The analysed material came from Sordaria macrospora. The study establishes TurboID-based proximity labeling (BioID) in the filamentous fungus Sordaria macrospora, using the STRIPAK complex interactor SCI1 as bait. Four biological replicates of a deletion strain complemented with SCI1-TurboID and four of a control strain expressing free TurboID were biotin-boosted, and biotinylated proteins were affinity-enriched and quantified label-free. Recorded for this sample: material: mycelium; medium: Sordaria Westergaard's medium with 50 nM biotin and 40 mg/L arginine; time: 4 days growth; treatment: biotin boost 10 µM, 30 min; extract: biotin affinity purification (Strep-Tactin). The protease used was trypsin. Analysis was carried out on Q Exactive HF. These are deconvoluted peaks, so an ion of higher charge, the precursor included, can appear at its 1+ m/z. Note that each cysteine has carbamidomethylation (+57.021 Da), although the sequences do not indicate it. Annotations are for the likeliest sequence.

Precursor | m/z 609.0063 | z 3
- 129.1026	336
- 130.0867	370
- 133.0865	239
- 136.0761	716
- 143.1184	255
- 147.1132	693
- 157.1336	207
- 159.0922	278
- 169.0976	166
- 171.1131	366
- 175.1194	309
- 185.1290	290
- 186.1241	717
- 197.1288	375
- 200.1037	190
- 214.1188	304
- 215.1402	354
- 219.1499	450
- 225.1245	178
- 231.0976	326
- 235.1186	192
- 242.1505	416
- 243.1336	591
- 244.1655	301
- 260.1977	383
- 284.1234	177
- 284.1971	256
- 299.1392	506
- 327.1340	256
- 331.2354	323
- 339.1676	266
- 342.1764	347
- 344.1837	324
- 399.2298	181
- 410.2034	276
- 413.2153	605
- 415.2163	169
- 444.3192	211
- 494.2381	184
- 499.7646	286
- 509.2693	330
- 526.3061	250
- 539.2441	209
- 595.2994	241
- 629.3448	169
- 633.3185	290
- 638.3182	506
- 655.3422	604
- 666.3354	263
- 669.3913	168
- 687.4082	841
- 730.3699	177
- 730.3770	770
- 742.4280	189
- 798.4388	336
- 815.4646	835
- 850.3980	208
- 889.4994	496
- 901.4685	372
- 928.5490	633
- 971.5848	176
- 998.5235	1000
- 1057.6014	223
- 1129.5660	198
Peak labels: 129.1026 y1-H2O; 130.0867 y1-NH3; 147.1132 y1; 186.1241 a2; 214.1188 b2; 260.1977 y2; 331.2354 y3; 342.1764 b3; 399.2298 y7-H2O++; 413.2153 b4; 444.3192 y4; 509.2693 b5-NH3; 638.3182 b6-NH3; 655.3422 b6; 669.3913 y6-H2O; 687.4082 y6; 742.4280 y13++; 798.4388 y7-NH3; 815.4646 y7; 928.5490 y8; 1057.6014 y9
Top candidate: NVQALEIELQS(+27.99)QLALK - 0.90
PTMs: formylation on S11
Calculated monoisotopic mass: 1823.9993 Da
Share of listed intensity explained: 40%
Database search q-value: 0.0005
Source protein: Keratin, type I cytoskeletal 10 (KRT10, P13645)
Protein positions: 371-386
Measured neutral mass: 1823.997 Da